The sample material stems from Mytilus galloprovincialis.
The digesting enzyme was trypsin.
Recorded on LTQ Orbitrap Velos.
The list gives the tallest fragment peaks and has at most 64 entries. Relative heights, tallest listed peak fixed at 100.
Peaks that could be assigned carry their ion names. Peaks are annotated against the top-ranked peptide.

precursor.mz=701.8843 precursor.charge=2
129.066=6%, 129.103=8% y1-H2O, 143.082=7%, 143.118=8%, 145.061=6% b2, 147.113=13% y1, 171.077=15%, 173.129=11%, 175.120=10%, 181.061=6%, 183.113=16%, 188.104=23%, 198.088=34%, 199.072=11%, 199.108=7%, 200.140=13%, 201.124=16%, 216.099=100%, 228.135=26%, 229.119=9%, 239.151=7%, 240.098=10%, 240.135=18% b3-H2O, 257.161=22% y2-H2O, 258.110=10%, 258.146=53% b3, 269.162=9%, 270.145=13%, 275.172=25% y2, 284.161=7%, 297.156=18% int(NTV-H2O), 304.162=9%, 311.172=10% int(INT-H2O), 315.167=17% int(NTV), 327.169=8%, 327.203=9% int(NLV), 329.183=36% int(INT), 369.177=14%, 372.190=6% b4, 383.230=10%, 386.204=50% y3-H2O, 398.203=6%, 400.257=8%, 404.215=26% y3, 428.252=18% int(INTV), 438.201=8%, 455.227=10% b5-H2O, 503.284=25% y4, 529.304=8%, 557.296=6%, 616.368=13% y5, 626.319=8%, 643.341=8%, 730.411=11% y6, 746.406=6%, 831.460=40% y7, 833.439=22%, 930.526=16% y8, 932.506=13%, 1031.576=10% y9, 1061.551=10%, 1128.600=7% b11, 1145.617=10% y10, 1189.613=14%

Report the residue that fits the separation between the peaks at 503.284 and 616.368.
gap=113.084; residue=leucine or isoleucine (L/I); residue mass=113.084

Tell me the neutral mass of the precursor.
The value is 1401.754 Da, the product of (m/z − 1.00728) and 2.

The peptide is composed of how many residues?
The peptide is 13 residues long.

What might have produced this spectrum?
SGINTVTNLVEQK
Match probability: 0.99

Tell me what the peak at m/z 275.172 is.
That peak, m/z 275.172, is y2: the last 2 residues (QK), charge 1+.

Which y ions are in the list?
y1, y2, y3, y4, y5, y6, y7, y8, y9 and y10.

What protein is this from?
60S ribosomal protein L7a (MGAL_10B087486, A0A8B6FKT0), residues 138 to 150.

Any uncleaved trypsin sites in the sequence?
No.